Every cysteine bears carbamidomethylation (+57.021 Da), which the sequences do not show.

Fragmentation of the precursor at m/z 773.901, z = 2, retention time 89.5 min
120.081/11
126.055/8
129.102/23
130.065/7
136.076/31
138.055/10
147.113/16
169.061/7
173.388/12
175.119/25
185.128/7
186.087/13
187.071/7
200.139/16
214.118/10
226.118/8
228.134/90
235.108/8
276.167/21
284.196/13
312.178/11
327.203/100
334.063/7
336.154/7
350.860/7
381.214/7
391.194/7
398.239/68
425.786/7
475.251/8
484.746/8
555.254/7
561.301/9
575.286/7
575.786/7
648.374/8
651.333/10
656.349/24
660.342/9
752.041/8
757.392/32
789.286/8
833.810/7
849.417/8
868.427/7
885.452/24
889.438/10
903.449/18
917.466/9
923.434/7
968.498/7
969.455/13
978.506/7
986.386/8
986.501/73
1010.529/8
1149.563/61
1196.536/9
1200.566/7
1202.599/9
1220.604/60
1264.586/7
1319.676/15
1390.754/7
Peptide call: [Carbamyl]-AIVAYTQTGSTVHR
Match probability: 85%
Alternative assignments: something else (prob. 15%)
Formula: C66H107N21O22
Monoisotopic mass: 1545.7900 Da
Intensity explained: 67%
Order not shown by the fragments: A1-I2, G9-V12
Marked peaks:
immonium Y: 136.076
y1: 175.119
a2: 200.139
b2: 228.134
int. AY: 235.108
int. IVA: 284.196
y2: 312.178
b3: 327.203
int. AYT: 336.154
b4: 398.239
y9-18^2: 484.746
b5: 561.301
y10^2: 575.286
y10^2+i: 575.786
y12-18^2: 651.333
y6: 656.349
y12^2: 660.342
y7: 757.392
y8-17: 868.427
y8: 885.452
y9-18: 968.498
y9: 986.501
y10: 1149.563
y11-18: 1202.599
y11: 1220.604
y12: 1319.676

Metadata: Experimental condition: organism: human gut microbiota; material: fecal microbes (stool). The proteins were cleaved with trypsin. Fragment spectra were generated by HCD and measured on Orbitrap Fusion.